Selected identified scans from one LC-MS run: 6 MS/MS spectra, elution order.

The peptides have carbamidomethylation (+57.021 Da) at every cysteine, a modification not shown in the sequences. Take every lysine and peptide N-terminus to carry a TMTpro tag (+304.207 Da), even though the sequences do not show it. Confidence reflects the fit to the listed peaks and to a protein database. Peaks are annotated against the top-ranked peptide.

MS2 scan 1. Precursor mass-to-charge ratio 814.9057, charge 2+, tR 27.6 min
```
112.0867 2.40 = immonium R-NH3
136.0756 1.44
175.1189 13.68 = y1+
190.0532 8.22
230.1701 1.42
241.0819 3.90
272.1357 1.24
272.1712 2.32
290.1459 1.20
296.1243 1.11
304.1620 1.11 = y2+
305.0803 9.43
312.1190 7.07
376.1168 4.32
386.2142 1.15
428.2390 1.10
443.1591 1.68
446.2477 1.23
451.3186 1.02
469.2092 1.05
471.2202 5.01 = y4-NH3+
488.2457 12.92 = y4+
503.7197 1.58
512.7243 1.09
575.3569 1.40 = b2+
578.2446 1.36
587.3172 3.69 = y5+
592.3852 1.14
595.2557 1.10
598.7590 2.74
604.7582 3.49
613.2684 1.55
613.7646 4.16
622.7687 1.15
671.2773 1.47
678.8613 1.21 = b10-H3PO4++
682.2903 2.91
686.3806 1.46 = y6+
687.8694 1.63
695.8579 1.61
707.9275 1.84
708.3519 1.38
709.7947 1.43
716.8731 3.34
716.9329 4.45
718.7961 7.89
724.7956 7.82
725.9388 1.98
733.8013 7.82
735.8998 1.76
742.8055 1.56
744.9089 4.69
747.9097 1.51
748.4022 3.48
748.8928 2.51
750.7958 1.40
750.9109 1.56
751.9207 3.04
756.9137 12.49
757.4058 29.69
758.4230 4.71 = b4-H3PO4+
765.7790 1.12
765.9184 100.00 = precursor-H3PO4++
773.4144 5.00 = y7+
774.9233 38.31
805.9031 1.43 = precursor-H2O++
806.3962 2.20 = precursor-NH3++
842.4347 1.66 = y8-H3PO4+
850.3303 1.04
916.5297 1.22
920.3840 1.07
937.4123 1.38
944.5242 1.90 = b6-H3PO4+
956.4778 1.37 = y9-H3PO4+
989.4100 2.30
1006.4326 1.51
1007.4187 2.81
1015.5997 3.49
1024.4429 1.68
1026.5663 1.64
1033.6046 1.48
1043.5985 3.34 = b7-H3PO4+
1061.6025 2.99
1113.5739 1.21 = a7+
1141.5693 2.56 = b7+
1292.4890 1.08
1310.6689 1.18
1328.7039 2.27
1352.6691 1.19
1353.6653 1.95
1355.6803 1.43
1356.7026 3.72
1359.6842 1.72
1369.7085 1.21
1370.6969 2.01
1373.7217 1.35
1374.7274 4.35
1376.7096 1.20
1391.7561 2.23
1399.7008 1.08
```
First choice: NRNS[Phospho]SVVPSER (0.99)
Formula: C57[13C]7H111N20[15N]2O25P
Protein: Receptor-type tyrosine-protein phosphatase gamma (PTPRG, P23470)
Location: 1179-1189
Protein's organism: Homo sapiens

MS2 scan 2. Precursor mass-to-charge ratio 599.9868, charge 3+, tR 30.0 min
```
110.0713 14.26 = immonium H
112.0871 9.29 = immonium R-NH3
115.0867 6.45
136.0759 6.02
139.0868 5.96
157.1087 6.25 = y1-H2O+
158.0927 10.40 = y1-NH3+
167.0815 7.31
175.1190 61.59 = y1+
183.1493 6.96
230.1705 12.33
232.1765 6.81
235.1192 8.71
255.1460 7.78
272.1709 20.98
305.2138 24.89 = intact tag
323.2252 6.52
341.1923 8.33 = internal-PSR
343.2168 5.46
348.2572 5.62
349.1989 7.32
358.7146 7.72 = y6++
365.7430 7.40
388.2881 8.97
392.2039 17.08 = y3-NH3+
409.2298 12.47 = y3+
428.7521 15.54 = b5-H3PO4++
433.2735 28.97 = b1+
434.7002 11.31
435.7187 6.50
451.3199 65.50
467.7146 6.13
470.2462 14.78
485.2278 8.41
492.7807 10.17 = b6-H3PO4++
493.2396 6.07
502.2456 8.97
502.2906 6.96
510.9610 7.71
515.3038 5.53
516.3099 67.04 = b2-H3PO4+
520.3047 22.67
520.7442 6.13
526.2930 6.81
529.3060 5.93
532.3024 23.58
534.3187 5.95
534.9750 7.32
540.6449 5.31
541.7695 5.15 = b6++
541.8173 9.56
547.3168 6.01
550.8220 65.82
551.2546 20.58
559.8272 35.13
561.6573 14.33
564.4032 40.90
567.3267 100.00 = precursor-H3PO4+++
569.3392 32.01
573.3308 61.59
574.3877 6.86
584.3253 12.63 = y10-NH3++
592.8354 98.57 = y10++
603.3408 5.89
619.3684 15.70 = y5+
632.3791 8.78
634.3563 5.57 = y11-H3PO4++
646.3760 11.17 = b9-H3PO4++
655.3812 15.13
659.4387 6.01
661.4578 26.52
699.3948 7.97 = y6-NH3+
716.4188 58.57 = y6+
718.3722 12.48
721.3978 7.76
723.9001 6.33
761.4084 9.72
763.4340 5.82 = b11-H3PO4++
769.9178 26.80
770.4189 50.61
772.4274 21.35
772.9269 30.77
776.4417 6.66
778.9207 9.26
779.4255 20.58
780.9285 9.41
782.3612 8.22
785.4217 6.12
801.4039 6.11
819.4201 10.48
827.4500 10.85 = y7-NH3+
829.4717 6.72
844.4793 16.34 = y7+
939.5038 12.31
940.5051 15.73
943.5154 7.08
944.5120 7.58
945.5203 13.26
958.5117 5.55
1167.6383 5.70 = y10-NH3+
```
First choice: QT[Phospho]PSRQPPLPHR (0.95)
Formula: C69[13C]7H126N23[15N]2O23P
Protein: KH domain-containing, RNA-binding, signal transduction-associated protein 1 (KHDRBS1, Q07666)
Location: 32-43
Protein's organism: Homo sapiens

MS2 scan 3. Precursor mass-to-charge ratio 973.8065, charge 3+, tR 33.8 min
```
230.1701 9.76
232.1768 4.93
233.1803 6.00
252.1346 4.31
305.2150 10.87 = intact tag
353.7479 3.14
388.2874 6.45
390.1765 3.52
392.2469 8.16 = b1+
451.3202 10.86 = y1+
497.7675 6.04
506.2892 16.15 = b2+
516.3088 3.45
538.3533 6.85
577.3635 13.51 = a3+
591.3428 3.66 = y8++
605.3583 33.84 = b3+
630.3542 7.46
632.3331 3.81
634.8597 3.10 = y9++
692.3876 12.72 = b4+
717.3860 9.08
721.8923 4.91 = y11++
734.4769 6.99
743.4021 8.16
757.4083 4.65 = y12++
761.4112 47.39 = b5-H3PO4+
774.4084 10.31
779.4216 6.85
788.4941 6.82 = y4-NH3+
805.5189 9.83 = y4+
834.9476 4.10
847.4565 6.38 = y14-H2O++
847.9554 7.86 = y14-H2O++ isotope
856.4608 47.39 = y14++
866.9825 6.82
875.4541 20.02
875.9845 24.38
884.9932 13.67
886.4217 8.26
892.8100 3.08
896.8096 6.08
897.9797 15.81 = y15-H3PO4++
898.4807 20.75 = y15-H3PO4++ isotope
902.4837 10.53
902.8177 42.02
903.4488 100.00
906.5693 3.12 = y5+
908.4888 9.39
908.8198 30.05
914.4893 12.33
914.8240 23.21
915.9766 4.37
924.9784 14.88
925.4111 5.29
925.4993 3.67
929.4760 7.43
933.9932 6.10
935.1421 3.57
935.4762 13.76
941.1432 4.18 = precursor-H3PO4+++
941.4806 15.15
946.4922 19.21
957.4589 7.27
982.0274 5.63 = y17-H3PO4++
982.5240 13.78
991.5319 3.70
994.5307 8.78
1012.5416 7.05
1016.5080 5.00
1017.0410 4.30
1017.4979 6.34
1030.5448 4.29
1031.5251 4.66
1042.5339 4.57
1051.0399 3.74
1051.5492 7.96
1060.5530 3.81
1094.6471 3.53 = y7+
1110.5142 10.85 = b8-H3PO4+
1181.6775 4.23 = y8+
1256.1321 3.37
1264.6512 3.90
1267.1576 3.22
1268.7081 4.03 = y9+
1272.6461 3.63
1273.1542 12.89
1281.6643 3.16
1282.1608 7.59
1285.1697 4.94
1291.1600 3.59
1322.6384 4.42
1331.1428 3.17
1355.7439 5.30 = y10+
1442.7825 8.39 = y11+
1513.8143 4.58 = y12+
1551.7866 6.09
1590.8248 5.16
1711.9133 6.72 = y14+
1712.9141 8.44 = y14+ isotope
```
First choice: SNVSS[Phospho]PAT[Phospho]PTASSSSSTTPTRK (0.95)
Formula: C102[13C]14H199N29[15N]4O49P2
Protein: TP53-binding protein 1 (TP53BP1, Q12888)
Location: 1631-1652
Protein's organism: Homo sapiens

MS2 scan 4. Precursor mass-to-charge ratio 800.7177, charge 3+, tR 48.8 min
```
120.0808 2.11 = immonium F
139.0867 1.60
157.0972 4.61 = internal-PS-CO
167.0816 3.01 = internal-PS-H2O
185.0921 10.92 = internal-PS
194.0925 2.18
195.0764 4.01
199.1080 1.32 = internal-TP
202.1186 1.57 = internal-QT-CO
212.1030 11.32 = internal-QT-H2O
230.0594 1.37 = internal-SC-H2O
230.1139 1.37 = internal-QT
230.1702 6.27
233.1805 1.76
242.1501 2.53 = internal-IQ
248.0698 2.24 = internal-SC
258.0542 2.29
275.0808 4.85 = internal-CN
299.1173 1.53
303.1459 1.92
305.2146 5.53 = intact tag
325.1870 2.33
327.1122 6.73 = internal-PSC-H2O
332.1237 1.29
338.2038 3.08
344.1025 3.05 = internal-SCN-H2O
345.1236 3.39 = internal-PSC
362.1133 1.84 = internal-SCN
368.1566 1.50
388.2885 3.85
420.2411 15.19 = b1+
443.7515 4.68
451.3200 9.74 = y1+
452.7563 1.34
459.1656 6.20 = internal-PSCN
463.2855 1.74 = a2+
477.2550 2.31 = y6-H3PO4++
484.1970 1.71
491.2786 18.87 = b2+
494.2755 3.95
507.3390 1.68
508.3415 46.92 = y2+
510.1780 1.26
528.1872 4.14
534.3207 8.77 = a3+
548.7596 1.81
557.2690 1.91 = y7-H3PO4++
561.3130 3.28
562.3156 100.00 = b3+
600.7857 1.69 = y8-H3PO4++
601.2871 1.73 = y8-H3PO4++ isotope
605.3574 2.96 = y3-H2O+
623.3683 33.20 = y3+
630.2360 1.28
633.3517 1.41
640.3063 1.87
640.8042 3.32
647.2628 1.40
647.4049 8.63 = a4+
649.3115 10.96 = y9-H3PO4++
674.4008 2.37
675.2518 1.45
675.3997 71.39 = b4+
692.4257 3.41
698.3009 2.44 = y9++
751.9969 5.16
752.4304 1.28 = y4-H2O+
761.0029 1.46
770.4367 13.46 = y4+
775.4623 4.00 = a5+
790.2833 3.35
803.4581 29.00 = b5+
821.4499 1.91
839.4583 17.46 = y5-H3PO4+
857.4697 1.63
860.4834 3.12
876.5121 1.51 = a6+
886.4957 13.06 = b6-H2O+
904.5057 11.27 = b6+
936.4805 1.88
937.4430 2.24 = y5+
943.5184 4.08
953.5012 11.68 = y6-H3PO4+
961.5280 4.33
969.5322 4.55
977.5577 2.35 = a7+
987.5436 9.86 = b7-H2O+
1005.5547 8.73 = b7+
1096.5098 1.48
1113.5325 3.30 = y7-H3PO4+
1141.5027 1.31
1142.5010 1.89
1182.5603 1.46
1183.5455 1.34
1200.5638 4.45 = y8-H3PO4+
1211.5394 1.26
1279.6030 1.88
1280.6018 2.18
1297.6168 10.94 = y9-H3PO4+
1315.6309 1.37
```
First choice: DAAIQTTPSCNS[Phospho]FDGK (0.98)
Formula: C86[13C]14H161N22[15N]4O37PS
Protein: Cordon-bleu protein-like 1 (COBLL1, Q53SF7)
Location: 601-616
Protein's organism: Homo sapiens

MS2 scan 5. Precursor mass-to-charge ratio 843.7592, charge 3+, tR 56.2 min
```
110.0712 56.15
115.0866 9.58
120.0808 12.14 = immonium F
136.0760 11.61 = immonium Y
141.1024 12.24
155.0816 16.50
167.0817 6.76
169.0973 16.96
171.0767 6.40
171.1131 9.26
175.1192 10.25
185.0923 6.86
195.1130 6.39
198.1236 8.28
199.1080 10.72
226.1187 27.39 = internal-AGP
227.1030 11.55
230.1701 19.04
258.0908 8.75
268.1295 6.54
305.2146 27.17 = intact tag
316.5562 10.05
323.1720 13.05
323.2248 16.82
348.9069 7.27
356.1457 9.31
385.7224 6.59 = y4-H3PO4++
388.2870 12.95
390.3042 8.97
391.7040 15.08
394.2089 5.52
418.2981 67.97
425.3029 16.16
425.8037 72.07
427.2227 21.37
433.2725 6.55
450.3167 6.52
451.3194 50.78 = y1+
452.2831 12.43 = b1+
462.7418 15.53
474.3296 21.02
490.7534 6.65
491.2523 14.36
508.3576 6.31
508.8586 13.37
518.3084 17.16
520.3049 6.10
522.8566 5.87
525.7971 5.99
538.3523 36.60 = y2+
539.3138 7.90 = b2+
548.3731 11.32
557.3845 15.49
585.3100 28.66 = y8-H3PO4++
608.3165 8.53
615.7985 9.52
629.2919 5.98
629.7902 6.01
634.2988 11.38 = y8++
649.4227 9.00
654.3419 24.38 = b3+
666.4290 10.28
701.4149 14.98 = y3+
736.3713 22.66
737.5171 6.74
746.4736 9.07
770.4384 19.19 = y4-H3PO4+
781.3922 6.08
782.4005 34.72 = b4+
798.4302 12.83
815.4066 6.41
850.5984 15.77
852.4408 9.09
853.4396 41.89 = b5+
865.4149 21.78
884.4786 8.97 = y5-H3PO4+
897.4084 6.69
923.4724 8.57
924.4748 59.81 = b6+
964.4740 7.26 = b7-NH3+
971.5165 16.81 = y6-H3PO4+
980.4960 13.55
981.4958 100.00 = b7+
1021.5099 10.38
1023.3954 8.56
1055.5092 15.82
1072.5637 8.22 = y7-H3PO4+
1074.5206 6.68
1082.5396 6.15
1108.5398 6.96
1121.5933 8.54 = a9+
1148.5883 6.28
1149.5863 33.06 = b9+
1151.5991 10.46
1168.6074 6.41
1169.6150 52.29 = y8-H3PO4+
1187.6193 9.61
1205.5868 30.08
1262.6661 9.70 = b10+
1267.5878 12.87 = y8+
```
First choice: FSDQAAGPAIPTSNS[Phospho]YSK (0.98)
Formula: C96[13C]14H172N23[15N]4O38P
Protein: Serine/threonine-protein kinase MARK2 (MARK2, Q7KZI7)
Location: 408-425
Protein's organism: Homo sapiens

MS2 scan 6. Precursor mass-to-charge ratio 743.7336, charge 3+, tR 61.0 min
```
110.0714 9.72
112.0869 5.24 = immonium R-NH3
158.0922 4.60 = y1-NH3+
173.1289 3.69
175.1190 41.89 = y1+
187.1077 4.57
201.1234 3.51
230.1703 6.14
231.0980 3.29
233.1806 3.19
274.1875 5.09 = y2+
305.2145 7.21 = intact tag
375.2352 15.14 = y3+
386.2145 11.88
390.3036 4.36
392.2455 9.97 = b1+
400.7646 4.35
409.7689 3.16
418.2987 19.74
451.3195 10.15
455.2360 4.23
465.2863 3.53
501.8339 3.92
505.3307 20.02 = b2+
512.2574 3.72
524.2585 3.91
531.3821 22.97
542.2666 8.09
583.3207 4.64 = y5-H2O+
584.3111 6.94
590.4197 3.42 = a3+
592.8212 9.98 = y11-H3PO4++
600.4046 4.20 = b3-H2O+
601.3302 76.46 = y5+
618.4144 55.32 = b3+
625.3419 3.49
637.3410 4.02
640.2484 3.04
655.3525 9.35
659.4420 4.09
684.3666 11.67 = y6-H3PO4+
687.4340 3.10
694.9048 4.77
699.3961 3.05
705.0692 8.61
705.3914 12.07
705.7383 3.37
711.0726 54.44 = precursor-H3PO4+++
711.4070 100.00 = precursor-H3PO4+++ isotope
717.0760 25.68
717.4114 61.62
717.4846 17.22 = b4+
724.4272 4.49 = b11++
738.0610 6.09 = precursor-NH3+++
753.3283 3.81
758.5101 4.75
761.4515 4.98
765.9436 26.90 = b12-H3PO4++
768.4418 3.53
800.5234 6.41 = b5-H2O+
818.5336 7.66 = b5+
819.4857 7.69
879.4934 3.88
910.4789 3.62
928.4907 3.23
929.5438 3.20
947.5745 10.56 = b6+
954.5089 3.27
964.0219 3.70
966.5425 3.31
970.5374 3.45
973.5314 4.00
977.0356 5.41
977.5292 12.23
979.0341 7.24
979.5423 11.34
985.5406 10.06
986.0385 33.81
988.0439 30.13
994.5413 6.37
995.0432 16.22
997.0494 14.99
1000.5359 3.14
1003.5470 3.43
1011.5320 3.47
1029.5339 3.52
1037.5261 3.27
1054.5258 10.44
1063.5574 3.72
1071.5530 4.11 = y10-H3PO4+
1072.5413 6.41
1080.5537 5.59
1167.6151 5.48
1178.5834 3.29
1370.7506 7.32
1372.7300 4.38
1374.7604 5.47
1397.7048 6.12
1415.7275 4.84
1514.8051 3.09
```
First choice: SLLVTELGSSRT[Phospho]PETVR (0.95)
Formula: C86[13C]7H163N24[15N]2O34P
Protein: Inositol monophosphatase 1 (IMPA1, P29218)
Location: 157-173
Protein's organism: Homo sapiens

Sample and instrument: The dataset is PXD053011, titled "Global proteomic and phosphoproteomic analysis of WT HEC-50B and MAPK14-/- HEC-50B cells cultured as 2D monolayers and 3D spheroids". Sample from Homo sapiens. The protein sample was treated with trypsin for digestion. These are HCD spectra acquired on Orbitrap Exploris 480.